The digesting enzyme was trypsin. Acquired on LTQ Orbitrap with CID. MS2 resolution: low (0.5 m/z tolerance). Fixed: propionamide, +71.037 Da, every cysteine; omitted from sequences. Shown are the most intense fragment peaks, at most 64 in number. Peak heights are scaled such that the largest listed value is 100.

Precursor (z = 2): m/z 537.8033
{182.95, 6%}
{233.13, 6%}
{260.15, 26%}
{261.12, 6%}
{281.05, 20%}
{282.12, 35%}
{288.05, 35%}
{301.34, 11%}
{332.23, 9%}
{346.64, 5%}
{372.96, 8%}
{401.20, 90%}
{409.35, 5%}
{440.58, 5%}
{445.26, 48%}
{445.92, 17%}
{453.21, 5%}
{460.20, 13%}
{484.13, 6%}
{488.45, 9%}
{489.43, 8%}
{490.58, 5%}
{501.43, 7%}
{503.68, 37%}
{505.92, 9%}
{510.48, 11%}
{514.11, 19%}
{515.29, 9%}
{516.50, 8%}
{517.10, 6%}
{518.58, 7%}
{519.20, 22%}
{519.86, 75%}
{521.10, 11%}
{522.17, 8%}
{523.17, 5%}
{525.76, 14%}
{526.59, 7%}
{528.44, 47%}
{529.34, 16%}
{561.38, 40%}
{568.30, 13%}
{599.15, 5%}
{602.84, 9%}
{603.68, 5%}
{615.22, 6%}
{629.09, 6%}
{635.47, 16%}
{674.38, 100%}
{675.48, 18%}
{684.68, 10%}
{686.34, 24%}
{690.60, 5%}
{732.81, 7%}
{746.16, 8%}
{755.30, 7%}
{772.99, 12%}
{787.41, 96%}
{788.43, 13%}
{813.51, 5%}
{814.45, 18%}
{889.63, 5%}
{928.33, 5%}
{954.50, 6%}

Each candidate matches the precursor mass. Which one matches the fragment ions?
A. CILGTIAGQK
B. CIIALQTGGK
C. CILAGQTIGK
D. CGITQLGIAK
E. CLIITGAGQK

Choice E, CLIITGAGQK.

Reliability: 0.99
Fragment assignments: a2 at 260.15, y6++ at 281.05, b2 at 288.05, y3 at 332.23, b3 at 401.20, y5 at 460.20, precursor-H2O++ at 528.44, y6 at 561.38, b5 at 615.22, y7 at 674.38, y7 isotope at 675.48, y8 at 787.41, y8 isotope at 788.43, b9 at 928.33